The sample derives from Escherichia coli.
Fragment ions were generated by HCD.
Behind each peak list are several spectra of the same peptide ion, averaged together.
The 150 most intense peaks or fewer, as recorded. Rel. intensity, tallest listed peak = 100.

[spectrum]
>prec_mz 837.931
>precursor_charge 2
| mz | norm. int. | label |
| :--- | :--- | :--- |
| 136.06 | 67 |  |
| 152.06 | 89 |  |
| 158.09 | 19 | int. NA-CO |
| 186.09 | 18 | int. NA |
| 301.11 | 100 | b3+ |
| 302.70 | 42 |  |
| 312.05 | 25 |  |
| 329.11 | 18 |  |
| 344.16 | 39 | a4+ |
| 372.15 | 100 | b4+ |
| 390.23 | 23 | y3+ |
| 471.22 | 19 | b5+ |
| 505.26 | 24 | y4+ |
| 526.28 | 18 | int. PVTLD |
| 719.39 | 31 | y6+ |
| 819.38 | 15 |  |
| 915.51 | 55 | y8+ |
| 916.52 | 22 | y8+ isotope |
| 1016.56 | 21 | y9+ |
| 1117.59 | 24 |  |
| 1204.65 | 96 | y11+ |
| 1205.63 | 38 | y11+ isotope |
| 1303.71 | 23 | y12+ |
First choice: ADNAVSTTPVTLDKDK [99%]
Theoretical neutral mass: 1673.8472 Da | Backbone bonds with an ion: 8 of 15 | Order taken from the database: A1-N3, S6-T7, P9-V10, T11-L12, K14-K16